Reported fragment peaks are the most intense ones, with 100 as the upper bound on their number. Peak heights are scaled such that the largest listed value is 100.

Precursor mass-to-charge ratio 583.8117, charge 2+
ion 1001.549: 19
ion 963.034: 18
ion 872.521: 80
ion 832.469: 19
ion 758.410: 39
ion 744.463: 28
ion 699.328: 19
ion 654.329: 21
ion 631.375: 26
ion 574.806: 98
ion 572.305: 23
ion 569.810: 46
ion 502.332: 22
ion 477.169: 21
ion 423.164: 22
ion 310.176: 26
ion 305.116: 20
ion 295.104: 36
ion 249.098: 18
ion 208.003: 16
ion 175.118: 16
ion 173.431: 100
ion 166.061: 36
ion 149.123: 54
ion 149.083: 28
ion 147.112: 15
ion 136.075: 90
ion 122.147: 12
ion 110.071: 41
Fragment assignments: 175.118 y1 +R | 502.332 y4 +TLL | 631.375 y5 +E | 744.463 y6 +L | 872.521 y8 +GA | 1001.549 y9 +E | 166.061 b1 +[Formyl]-H | 295.104 b2 +E | 423.164 b4 +GA | 574.806 prec-H2O²⁺ | 110.071 Imm-H
Interpretation: [Formyl]-HEGALETLLR
ID confidence: 85%
Other possibilities: none of these (prob. 15%)
Molecular formula: C50H83N15O17; Precursor mass error: -0.2 ppm; Bond coverage: 6 of 9; Protein: Programmed cell death 6-interacting protein (Pdcd6ip, Q9WU78); Location: 61-70; Neutral mass: 1165.609 Da; Residues whose order the peaks leave open: G3-A4, T7-L9

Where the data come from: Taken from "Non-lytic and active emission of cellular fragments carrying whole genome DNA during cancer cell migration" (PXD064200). The material is from Mus musculus. The study characterises large non-lytic cellular fragments, termed motile vesicles (MoVes), released by migrating cancer cells, and asks whether they carry genomic DNA and distinct proteins. Vesicle proteins isolated from the conditioned medium of mouse 4T1 breast cancer cells were profiled by LC-MS/MS. Only one run is deposited here, so no comparisons are supported. Digestion: trypsin. The experiment used Orbitrap Fusion as its mass spectrometer.